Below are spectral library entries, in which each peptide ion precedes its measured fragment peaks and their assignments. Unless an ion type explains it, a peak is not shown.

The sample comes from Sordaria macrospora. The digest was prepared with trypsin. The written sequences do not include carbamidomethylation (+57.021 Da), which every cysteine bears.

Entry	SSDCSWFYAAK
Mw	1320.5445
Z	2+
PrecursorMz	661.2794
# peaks
120.081 12 imm(F)
129.102 18 y1-H2O
130.086 13 y1-NH3
133.043 22 imm(C(cam))
136.076 6 imm(Y)
147.076 48 a2
147.113 31 y1
157.060 29 b2-H2O
159.092 7 imm(W)
175.071 43 b2
185.055 4 int. SD-H2O
200.140 5 y2-H2O
203.066 4 int. SD
218.149 35 y2
220.074 3 int. CS-CO
235.108 3 int. YA
248.070 12 int. CS
272.087 44 b3-H2O
274.120 11 int. SW
276.065 12 int. DC
283.144 2 int. FY-CO
289.186 52 y3
290.098 21 b3
311.138 3 int. FY
334.156 4 int. WF
345.088 7 int. SDC-H2O
363.097 7 int. SDC
382.176 10 int. FYA
416.136 3 int. CSW-H2O
421.187 11 int. SWF
422.137 3 a4
434.147 3 int. CSW
450.131 3 b4
452.250 63 y4
497.216 5 int. WFY
516.736 4 y8++
537.163 2 b5
599.319 63 y5
785.398 62 y6
872.430 100 y7
1032.462 45 y8
1147.491 46 y9
//
Probability: 0.99

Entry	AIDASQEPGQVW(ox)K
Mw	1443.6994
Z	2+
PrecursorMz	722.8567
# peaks
101.071 3 imm(Q)
129.102 2 y1-H2O
130.086 2 y1-NH3
147.113 5 y1
157.133 50 a2
159.076 4 int. AS
185.128 21 b2
187.071 6 int. DA
198.087 2 int. SQ-H2O
216.098 4 int. SQ
229.117 5 int. ID
256.093 3 int. DAS-H2O
258.108 4 int. QE
274.103 4 int. DAS
283.139 9 int. PGQ
300.154 38 b3
302.151 3 int. VW(ox)
327.129 5 int. SQE-H2O
331.176 7 y2-H2O
343.196 3 a4
345.140 7 int. SQE
349.186 17 y2
371.193 7 b4
382.208 7 int. PGQV
402.162 2 int. DASQ
416.178 2 int. ASQE
440.212 2 b5-H2O
448.255 9 y3
458.226 3 b5
568.270 2 b6-H2O
576.315 2 y4
633.335 6 y5
697.312 2 b7-H2O
713.359 4 y6-NH3
715.324 4 b7
730.387 100 y6
841.421 16 y7-H2O
859.429 16 y7
969.474 4 y8-H2O
970.457 13 y8-NH3
987.484 7 y8
1056.506 4 y9-H2O
1074.520 26 y9
1145.556 10 y10
1242.573 3 y11-H2O
1243.557 3 y11-NH3
1260.582 24 y11
//
Probability: 0.90

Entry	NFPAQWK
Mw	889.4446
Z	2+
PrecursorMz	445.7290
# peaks
70.066 27 imm(P)
84.045 3 imm(Q-NH3)
84.081 7 imm(K-NH3)
87.056 3 a1
101.071 8 imm(Q)
120.081 55 imm(F)
129.102 13 y1-H2O
130.086 4 y1-NH3
141.102 16 int. PA-CO
147.113 9 y1
159.091 6 imm(W)
169.097 7 int. PA
200.103 3 int. AQ
234.124 100 a2
262.119 8 b2
297.156 30 int. PAQ
315.175 29 y5++
333.192 18 y2
443.241 6 y3-H2O
461.252 7 y3
483.235 10 int. PAQW
532.288 21 y4
629.340 61 y5
//
Probability: 0.99